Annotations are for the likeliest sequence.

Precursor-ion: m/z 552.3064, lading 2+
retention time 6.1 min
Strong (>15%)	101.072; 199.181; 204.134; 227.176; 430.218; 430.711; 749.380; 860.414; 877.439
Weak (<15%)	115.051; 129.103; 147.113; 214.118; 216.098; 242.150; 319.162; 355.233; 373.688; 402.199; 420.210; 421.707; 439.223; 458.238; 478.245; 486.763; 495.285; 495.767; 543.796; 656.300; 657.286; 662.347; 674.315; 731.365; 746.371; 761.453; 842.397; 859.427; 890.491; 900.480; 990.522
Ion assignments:
* 147.113 = y1 +K
* 204.134 = y2 +G
* 319.162 = y3 +D
* 420.210 = y4 +T
* 662.347 = y5 +K[+114.0429]
* 749.380 = y6 +S
* 877.439 = y7 +Q
* 439.223 = y7(2+)
* 990.522 = y8 +I
* 495.767 = y8(2+)
* 227.176 = b2 +LI
* 355.233 = b3 +Q
* 900.480 = b7
* 129.103 = y1-H2O
* 402.199 = y4-H2O
* 731.365 = y6-H2O
* 859.427 = y7-H2O
* 860.414 = y7-NH3
* 430.218 = y7-H2O(2+)
* 430.711 = y7-NH3(2+)
* 486.763 = y8-H2O(2+)
* 199.181 = a2
* 543.796 = p-NH3(2+)
* 216.098 = int QS
* 242.150 = int IQ
* 458.238 = int QSK[+114.0429]
* 101.072 = Q immonium
Proposed sequence: LIQSK[+114.0429]TDGK - very strong, 99%
Mods: a diglycine remnant of ubiquitin on K5; Elemental formula: C46H82N14O17; Precursor error: +0.0 ppm; Share of listed intensity explained: 91%; Neutral mass: 1102.598 Da

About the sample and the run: The sample comes from Arabidopsis thaliana. Sample details: material: seedling; treatment: dexamethasone (DEX); dose: 10 uM; time: 6 h; medium: Murashige and Skoog medium; extract: ubiquitin remnant (K-ε-GG) peptide immunoprecipitation. Protease for the digest: trypsin. Fragmentation was carried out by HCD, with Q Exactive Plus as the instrument.